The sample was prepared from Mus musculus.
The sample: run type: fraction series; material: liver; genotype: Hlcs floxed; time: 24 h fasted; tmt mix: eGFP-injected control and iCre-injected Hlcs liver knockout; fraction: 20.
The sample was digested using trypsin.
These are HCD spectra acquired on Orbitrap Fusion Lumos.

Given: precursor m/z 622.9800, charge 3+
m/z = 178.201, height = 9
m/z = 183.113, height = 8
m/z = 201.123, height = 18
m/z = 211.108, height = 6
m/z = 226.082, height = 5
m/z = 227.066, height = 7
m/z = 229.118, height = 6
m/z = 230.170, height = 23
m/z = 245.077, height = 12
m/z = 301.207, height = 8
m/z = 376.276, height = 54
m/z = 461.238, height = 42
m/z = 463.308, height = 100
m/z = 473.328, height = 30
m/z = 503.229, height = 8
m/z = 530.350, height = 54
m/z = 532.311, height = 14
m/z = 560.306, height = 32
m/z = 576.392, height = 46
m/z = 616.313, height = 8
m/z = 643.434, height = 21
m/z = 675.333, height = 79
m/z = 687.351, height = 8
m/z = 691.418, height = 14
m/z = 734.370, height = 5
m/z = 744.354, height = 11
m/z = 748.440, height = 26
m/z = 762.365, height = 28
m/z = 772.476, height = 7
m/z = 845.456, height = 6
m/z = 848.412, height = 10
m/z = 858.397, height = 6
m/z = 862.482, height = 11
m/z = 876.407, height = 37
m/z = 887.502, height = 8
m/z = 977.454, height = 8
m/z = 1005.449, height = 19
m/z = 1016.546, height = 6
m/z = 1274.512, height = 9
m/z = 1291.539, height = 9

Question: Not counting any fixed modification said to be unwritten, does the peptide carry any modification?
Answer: Affirmative: a TMT 6/10/11-plex tag on the N-terminus, carbamidomethylation on C2 and a TMT 6/10/11-plex tag on K13.

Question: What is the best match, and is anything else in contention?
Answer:
1. (tmt)-AC(cam)VDSNENGDLSK(tmt), almost certain, 99%

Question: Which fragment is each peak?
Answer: 376.276: y1 | 463.308: y2 | 576.392: y3 | 691.418: y4 | 748.440: y5 | 862.482: y6 | 301.207: b1 | 461.238: b2 | 560.306: b3 | 675.333: b4 | 762.365: b5 | 876.407: b6 | 1005.449: b7 | 1291.539: b10 | 845.456: y6-NH3 | 744.354: b5-H2O | 858.397: b6-H2O | 1274.512: b10-NH3 | 532.311: a3 | 734.370: a5 | 848.412: a6 | 977.454: a7 | 183.113: internal LS-H2O | 201.123: internal LS | 229.118: internal DL | 230.170: tag ion